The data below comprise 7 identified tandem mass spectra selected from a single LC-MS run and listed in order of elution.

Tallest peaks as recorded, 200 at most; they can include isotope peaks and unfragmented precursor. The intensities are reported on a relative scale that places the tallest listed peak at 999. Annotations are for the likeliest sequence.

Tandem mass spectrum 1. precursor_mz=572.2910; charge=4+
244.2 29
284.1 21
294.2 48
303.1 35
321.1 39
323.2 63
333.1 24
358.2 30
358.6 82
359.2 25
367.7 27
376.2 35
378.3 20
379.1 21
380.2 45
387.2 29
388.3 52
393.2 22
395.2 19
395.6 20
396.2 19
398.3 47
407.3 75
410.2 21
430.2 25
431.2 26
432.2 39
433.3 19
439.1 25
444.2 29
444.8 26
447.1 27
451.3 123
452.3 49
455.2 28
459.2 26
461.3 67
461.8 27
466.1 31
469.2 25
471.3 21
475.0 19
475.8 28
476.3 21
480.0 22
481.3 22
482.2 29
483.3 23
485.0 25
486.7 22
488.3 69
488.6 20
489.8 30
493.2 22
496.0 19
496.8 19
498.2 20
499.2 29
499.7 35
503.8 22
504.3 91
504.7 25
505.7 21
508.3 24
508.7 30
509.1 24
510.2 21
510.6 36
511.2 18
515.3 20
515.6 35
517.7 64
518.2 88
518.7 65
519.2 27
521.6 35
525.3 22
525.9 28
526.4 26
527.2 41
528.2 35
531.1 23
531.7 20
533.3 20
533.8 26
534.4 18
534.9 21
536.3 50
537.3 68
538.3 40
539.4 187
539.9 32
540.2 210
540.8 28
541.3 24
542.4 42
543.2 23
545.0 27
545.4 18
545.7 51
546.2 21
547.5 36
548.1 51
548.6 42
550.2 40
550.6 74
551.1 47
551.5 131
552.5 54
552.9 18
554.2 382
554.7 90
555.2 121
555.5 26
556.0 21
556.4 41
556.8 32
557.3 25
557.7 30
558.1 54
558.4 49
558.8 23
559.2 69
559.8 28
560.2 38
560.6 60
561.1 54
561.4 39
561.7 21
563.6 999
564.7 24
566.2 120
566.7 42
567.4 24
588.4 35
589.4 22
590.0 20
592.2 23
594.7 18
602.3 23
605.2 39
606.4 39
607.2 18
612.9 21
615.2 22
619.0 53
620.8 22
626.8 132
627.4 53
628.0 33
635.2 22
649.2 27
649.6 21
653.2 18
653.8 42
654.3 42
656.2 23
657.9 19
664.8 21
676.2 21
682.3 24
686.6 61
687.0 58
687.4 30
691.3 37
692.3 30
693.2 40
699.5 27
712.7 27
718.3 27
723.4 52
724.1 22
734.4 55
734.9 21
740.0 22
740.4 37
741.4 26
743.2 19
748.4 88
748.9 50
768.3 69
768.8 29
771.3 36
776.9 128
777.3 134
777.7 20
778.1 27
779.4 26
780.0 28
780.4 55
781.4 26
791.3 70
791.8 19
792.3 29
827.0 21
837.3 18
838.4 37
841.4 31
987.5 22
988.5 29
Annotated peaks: 626.8 is y8(2+); 748.4 is y10(2+); 777.3 is y11(2+); 504.3 is b2; 734.4 is b4; 566.2 is b8-H2O(2+); 518.2 is b7(2+) or y11(3+)
Top hit: [+304.2071]-AQTEGNEDSEGK[+304.2071]EQR (prob. 99%)

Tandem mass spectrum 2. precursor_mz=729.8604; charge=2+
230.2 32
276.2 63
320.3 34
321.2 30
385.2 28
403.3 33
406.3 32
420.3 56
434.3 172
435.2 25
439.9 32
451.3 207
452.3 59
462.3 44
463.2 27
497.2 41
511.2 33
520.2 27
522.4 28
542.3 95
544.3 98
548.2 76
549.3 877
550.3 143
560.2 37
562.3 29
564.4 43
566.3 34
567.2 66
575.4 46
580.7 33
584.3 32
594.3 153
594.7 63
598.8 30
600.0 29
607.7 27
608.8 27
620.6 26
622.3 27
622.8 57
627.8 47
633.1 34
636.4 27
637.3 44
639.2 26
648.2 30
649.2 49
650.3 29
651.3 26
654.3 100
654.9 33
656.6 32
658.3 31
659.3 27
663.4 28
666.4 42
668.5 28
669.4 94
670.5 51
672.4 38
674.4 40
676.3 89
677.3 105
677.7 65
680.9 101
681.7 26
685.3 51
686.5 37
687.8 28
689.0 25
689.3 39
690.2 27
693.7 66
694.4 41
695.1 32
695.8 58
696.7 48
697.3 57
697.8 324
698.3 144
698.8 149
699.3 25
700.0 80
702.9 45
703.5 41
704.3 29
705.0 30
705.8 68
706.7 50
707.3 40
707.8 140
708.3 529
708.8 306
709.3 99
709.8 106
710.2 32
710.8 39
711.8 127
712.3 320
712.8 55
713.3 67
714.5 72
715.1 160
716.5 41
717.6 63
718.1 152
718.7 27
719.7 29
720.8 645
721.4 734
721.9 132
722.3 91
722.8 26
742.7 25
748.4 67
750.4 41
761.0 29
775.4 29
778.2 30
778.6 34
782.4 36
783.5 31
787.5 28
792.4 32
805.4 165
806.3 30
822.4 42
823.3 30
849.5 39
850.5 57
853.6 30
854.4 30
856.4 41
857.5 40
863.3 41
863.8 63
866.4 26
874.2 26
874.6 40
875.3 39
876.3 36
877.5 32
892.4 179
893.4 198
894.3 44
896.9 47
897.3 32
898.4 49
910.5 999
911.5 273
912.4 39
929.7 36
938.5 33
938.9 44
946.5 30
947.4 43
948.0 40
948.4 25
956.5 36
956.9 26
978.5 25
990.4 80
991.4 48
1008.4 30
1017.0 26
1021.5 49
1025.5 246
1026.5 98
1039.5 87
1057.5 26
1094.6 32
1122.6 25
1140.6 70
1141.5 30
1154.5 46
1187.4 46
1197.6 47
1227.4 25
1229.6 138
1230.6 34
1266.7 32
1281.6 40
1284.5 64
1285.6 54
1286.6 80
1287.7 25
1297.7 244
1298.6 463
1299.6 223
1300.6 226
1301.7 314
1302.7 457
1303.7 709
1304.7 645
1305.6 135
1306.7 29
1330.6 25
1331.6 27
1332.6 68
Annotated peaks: 420.3 is y4; 654.3 is y6; 782.4 is y7; 910.5 is y8; 1025.5 is y9; 434.3 is b1; 549.3 is b2; 677.3 is b3; 805.4 is b4; 892.4 is b5; 1039.5 is b6; 1140.6 is b7; 1197.6 is b8; 1284.5 is b9; 893.4 is y8-NH3; 787.5 is b4-H2O; 1021.5 is b6-H2O; 1122.6 is b7-H2O; 406.3 is a1; 720.8 is parent-H2O(2+); 435.2 is b1 M+1; 806.3 is b4 M+1; 894.3 is y8-NH3 M+1; 911.5 is y8 M+1; 1026.5 is y9 M+1; 1141.5 is b7 M+1; 1285.6 is b9 M+1
Top hit: [+304.2071]-EDQQSFTGSR (prob. 99%)

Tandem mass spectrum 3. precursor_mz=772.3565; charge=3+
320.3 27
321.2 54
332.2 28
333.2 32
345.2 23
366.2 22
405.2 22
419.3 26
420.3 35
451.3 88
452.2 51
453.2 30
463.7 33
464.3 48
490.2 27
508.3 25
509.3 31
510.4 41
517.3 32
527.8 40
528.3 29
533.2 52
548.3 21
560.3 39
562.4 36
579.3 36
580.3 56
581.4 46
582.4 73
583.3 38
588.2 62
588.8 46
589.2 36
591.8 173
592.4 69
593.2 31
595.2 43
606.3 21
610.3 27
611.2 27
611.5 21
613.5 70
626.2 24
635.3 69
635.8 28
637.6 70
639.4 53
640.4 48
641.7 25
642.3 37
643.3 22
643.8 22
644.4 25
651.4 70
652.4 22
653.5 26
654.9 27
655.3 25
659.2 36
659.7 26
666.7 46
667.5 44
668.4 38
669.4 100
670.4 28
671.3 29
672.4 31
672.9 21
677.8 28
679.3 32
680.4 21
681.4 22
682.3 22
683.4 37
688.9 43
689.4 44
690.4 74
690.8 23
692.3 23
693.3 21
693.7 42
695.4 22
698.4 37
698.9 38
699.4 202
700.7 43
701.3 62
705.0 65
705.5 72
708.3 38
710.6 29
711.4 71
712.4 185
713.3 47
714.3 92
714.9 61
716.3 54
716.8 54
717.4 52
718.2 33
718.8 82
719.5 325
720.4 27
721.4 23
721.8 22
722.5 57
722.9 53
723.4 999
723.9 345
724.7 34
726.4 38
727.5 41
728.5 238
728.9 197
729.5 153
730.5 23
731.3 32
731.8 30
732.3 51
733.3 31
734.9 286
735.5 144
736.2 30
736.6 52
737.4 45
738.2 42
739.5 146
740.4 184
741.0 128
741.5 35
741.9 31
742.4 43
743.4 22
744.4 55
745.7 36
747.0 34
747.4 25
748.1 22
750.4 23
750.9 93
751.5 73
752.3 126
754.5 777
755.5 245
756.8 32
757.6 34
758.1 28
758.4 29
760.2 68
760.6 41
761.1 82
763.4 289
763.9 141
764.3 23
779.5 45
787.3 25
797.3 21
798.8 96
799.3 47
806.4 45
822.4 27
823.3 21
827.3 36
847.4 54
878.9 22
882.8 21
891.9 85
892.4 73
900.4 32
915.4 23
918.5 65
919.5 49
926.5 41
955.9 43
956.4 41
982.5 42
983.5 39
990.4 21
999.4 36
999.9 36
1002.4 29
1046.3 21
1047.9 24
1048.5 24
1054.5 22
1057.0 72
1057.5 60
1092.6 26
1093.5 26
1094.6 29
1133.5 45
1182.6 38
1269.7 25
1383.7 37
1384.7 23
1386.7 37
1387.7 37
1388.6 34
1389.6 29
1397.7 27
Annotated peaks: 405.2 is y4; 533.2 is y5; 719.5 is y7; 847.4 is y8; 918.5 is y9; 1133.5 is y11; 580.3 is b2; 651.4 is b3; 779.5 is b4; 926.5 is b5; 1054.5 is b6; 1182.6 is b7; 591.8 is b7(2+); 1269.7 is b8; 1397.7 is b9; 699.4 is b9(2+); 734.9 is b10(2+); 798.8 is b11(2+); 891.9 is b13(2+); 652.4 is b3 M+1; 720.4 is y7 M+1
Top hit: [+304.2071]-M[+15.9949]QAQM[+15.9949]QQSQAQGEQSDAL (prob. 90%)

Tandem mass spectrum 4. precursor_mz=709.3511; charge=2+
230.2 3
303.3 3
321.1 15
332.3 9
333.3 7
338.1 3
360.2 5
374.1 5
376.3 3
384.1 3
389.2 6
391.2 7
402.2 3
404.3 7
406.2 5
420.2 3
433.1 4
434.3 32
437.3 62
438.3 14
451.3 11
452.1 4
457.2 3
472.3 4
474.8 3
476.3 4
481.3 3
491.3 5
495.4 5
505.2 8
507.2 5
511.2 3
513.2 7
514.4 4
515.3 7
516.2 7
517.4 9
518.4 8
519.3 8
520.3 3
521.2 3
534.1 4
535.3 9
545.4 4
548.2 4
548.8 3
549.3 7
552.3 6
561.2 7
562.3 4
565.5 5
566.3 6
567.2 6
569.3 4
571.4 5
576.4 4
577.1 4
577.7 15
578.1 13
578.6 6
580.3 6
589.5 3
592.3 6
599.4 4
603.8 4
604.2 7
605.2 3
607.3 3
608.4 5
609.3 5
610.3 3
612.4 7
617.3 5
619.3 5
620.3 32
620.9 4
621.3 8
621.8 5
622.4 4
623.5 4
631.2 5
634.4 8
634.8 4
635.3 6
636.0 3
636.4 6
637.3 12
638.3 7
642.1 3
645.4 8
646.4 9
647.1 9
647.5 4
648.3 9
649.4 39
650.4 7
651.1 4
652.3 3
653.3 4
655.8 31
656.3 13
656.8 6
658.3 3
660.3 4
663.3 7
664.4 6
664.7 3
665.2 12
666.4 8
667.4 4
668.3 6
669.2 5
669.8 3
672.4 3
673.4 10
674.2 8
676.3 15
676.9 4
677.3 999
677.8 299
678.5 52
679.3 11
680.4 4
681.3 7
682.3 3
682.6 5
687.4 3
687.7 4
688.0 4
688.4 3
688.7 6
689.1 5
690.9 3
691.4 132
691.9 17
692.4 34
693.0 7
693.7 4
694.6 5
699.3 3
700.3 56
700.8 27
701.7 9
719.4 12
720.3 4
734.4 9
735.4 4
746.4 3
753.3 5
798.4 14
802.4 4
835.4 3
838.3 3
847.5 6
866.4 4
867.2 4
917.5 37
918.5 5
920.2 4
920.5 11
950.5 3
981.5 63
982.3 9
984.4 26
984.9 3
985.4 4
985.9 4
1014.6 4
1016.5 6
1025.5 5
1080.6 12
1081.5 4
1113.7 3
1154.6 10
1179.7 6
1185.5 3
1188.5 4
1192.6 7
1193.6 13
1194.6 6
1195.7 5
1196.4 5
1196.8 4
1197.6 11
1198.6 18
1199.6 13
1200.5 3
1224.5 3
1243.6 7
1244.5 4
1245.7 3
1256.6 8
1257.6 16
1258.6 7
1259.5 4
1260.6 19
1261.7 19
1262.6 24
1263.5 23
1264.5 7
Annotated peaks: 437.3 is y3; 984.4 is y8; 434.3 is b1; 620.3 is b3; 981.5 is b6; 691.4 is a4; 700.3 is parent-H2O(2+); 438.3 is y3 M+1
Top hit: [+304.2071]-EGEVM[+15.9949]DVYR (prob. 90%)

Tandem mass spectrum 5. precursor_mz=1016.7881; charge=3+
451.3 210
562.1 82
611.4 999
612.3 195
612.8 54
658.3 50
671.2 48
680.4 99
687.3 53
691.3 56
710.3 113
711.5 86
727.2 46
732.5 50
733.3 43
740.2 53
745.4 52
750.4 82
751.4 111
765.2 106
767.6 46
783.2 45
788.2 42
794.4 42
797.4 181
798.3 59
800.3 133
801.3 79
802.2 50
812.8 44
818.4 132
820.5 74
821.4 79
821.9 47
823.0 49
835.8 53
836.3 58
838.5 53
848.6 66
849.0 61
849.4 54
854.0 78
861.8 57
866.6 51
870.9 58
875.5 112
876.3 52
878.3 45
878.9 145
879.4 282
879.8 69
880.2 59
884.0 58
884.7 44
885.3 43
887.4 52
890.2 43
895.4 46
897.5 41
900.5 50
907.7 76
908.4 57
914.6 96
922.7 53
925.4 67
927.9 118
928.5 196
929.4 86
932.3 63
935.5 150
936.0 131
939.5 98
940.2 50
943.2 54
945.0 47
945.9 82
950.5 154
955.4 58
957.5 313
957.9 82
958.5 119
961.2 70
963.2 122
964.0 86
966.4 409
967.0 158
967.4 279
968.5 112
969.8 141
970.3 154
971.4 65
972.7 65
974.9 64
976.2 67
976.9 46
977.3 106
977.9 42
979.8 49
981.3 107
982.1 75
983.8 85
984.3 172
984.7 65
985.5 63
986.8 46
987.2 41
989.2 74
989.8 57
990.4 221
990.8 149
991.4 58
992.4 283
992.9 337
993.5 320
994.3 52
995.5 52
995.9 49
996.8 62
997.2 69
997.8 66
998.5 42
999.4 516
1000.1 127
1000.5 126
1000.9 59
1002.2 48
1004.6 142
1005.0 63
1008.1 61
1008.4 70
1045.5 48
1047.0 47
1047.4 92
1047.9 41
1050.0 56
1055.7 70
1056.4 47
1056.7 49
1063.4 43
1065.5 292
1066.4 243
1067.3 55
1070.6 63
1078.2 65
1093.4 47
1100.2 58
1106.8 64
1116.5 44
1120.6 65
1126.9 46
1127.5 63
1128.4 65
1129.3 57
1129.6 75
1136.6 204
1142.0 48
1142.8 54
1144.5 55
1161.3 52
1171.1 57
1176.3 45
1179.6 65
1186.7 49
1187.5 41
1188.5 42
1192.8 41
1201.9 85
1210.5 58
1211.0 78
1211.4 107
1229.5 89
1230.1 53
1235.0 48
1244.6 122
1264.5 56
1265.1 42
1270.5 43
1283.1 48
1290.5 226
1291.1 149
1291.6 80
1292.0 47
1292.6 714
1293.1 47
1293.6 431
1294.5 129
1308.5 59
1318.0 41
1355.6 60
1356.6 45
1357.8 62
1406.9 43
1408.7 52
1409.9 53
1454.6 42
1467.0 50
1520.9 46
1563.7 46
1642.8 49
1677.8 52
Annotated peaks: 451.3 is y1; 611.4 is y2; 710.3 is y3; 797.4 is y4; 957.5 is y5; 1070.6 is y6; 878.9 is y12(2+); 935.5 is y13(2+); 992.9 is y14(2+); 562.1 is b4; 691.3 is b5; 966.4 is b7; 1065.5 is b8; 1292.6 is b10; 875.5 is b14(2+); 939.5 is y5-H2O; 1047.4 is b8-H2O; 1290.5 is b21-H2O(2+); 612.3 is y2 M+1; 798.3 is y4 M+1; 1066.4 is b8 M+1
Top hit: [+42.0106]-M[+15.9949]NEEEQFVNIDLNDDNIC[+57.0215]SVC[+57.0215]K[+304.2071] (prob. 99%)

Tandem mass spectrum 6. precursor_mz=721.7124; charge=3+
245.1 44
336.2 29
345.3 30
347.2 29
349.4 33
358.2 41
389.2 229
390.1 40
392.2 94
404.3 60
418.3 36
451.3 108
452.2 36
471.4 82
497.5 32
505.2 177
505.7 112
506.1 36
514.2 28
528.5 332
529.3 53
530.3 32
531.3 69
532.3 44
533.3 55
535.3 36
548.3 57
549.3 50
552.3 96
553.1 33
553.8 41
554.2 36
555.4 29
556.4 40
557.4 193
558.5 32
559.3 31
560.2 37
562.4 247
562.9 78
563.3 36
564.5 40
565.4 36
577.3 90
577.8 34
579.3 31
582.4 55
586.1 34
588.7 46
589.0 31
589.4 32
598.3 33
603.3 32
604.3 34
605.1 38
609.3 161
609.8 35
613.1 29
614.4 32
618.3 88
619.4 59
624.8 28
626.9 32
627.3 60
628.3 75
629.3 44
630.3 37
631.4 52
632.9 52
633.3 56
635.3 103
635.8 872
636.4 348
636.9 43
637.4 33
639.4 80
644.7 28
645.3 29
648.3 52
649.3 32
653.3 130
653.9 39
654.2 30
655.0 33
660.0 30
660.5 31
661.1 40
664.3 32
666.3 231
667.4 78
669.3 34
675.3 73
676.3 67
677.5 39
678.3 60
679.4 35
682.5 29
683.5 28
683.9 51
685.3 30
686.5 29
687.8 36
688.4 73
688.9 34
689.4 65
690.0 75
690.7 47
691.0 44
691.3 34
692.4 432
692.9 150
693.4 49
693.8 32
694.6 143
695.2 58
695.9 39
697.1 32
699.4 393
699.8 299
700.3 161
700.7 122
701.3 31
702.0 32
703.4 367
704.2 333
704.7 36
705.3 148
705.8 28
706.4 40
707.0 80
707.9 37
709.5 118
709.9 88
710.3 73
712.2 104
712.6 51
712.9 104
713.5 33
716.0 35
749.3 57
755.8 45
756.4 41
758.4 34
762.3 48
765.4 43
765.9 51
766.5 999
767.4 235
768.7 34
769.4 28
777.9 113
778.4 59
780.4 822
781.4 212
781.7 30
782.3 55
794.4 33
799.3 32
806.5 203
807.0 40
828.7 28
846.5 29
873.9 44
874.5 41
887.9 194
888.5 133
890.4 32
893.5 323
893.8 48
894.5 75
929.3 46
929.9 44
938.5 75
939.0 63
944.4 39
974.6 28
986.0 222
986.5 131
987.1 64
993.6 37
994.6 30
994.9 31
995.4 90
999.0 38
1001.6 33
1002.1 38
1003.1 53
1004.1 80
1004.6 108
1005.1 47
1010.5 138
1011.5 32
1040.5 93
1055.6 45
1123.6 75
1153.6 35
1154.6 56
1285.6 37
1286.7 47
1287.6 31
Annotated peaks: 389.2 is y3; 552.3 is y4; 609.3 is y5; 666.3 is y6; 780.4 is y8; 893.5 is y9; 1040.5 is y10; 1153.6 is y11; 577.3 is y11(2+); 699.4 is y13(2+); 392.2 is b1; 653.3 is b3; 766.5 is b4; 1010.5 is b6; 1123.6 is b7; 635.8 is b8(2+); 692.4 is b9(2+); 777.9 is b12(2+); 806.5 is b13(2+); 887.9 is b14(2+); 995.4 is b16(2+); 635.3 is b3-H2O; 986.0 is b16-H2O(2+); 390.1 is y3 M+1; 553.1 is y4 M+1; 667.4 is y6 M+1; 767.4 is b4 M+1; 781.4 is y8 M+1; 1011.5 is b6 M+1
Top hit: [+304.2071]-SFNLPM[+15.9949]LM[+15.9949]LGGGGYTIR (prob. 99%)

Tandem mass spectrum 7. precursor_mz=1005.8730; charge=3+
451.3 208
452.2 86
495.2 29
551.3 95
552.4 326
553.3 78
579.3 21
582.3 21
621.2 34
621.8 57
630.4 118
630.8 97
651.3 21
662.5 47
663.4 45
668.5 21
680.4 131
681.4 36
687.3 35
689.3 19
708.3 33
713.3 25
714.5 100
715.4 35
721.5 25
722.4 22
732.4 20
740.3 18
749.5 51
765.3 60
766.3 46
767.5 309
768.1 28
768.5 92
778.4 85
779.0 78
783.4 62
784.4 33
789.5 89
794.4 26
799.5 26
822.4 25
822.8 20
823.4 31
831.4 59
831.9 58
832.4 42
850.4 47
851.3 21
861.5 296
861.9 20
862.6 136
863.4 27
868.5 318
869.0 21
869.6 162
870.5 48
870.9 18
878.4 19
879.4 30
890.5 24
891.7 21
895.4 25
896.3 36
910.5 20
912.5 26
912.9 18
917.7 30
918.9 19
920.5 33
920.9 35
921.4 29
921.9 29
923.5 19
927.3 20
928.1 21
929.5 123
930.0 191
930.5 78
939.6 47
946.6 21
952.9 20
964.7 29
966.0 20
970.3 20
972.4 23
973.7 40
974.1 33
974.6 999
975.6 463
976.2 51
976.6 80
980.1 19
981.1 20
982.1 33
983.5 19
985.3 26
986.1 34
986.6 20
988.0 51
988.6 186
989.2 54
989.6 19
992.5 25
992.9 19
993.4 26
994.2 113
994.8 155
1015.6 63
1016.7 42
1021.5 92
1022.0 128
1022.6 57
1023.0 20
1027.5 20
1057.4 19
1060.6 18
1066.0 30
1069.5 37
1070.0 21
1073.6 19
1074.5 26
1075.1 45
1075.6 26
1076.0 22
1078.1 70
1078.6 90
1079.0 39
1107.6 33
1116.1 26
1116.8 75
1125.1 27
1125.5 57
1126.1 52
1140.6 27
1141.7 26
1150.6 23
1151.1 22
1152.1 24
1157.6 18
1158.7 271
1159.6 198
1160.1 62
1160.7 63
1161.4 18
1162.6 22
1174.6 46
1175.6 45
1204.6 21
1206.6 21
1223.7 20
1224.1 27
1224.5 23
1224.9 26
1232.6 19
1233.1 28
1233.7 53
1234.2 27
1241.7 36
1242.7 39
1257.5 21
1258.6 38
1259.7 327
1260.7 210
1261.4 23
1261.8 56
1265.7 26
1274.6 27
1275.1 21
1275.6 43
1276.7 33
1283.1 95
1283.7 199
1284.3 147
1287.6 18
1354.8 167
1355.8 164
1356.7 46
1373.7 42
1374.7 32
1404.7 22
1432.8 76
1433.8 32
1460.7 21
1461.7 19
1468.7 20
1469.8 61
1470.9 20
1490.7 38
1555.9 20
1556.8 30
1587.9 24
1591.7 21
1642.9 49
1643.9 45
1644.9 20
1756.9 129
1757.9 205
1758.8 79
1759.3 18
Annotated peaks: 451.3 is y1; 552.4 is y2; 680.4 is y3; 767.5 is y4; 868.5 is y5; 1015.6 is y6; 1162.6 is y7; 1259.7 is y8; 630.4 is y8(2+); 1373.7 is y9; 1460.7 is y10; 929.5 is y14(2+); 1021.5 is y16(2+); 1078.6 is y17(2+); 551.3 is b2; 714.5 is b3; 861.5 is b4; 974.6 is b5; 1158.7 is b7; 1354.8 is b9; 1555.9 is b11; 778.4 is b11(2+); 1642.9 is b12; 1756.9 is b13; 662.5 is y3-H2O; 749.5 is y4-H2O; 1241.7 is y8-H2O; 1140.6 is b7-H2O; 1283.1 is b20(2+) or y20(2+); 553.3 is y2 M+1; 681.4 is y3 M+1; 715.4 is b3 M+1; 975.6 is b5 M+1; 1016.7 is y6 M+1; 1159.6 is b7 M+1; 1260.7 is y8 M+1; 1374.7 is y9 M+1; 1461.7 is y10 M+1; 1643.9 is b12 M+1
Top hit: [+304.2071]-FVYFLPSPVNSSNPFFTSQTK[+304.2071] (prob. 99%)

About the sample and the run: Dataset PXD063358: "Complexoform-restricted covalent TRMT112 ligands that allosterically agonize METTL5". The sample derives from Homo sapiens. Chemical proteomic (activity-based protein profiling) study of bicyclopyrrolidine acrylamide stereoprobes to find proteins they engage stereoselectively in human cancer cells, leading to a TRMT112 ligand that acts only in the METTL5 complex. These runs are fractions of one TMT multiplex from protein-directed ABPP in Ramos cells pretreated with non-alkyne competitors or DMSO and then with stereomatched alkyne probes. Sample conditions: strain: Ramos; material: cells; extract: streptavidin enrichment of probe-labelled proteins (protein-directed ABPP); method: TMT multiplex, MS3, Orbitrap; multiplexed conditions: DMSO or competitors FWG-1A, FWG-1B, FWG-2A, FWG-2B (50 µM, 3 h) followed by alkyne probes FWG-3A, FWG-3B, FWG-4A, FWG-4B (10 µM, 1 h); fraction: 03. The proteins were cleaved with trypsin. Fragmentation was carried out by CID. Expect fragment mass errors of up to 0.5 m/z.